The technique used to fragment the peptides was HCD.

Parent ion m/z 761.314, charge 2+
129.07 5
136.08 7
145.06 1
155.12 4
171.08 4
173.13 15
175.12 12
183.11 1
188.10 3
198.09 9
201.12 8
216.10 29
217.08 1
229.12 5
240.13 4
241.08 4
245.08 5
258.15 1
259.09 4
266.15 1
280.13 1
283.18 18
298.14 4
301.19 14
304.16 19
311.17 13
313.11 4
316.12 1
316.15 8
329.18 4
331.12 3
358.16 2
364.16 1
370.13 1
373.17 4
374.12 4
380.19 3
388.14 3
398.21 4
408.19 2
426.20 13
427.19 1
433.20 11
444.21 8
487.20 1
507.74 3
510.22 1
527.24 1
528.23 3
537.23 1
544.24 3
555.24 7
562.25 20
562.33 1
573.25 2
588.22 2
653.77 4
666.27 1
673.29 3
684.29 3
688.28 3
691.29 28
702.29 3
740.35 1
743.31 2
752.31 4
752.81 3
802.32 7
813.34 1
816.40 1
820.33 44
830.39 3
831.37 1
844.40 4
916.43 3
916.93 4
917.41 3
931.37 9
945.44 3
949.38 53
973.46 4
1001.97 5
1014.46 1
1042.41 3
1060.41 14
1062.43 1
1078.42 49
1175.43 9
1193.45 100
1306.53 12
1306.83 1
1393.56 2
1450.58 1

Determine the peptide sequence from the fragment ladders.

From precursor m/z 761.314 and charge 2+, the neutral mass comes to 1520.613 Da.

Start at 19.018 (water plus a proton) and follow the y series from the C-terminus:
y1 175.12: +156.10 = R
y2 304.16: +129.04 = E
y3 433.20: +129.04 = E
y4 562.25: +129.05 = E
y5 691.29: +129.04 = E
y6 820.33: +129.04 = E
y7 949.38: +129.05 = E
y8 1078.42: +129.04 = E
y9 1193.45: +115.03 = D
y10 1306.53: +113.08 = L/I
y11 1393.56: +87.03 = S
y12 1450.58: +57.02 = G
MH+ - last y ion: 71.04 = A

b series, read from the N-terminus, starting from a proton (1.007):
b ion 129.07: +128.06 = a gap consistent with Q, or A + G
b ion 216.10: +87.03 = S
b ion 329.18: +113.08 = L/I
b ion 444.21: +115.03 = D
b ion 573.25: +129.04 = E
b ion 702.29: +129.04 = E

The matching sequence is AGSLDEEEEEEER, which has a calculated mass of 1520.611 Da. Note that the steps do not separate L from I.

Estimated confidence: almost certain, 99%
Assigned peaks: y9 1193.45 | y7 949.38 | y8 1078.42 | y6 820.33 | b3 216.10 | y5 691.29 | y4 562.25 | y2 304.16 | SL-CO internal 173.13 | y8-H2O 1060.41 | a4 301.19 | b4-H2O 311.17 | b5-H2O 426.20 | y10 1306.53 | y1 175.12 | y3 433.20 | y9-H2O 1175.43 | b3-H2O 198.09 | y7-H2O 931.37 | SL internal 201.12 | SLD internal 316.15 | b5 444.21 | b6-H2O 555.24 | y6-H2O 802.32 | LD internal 229.12 | DE internal 245.08 | b2 129.07 | EE internal 259.09 | precursor-H2O^2 752.31 | GSL-H2O internal 240.13 | DEE internal 374.12 | GSLD internal 373.17 | y10^2 653.77 | b4 329.18 | SLD-H2O internal 298.14 | EE-H2O internal 241.08 | precursor-NH3^2 752.81 | b7 702.29 | y11-H2O^2 688.28 | y4-H2O 544.24 | y5-H2O 673.29 | a3 188.10 | b7-H2O 684.29 | EEE internal 388.14 | b6 573.25 | y9-H2O^2 588.22 | y11 1393.56 | LDE internal 358.16 | y12 1450.58 | EEE-H2O internal 370.13 | GS internal 145.06 | SL-H2O internal 183.11 | DE-CO internal 217.08 | GSL internal 258.15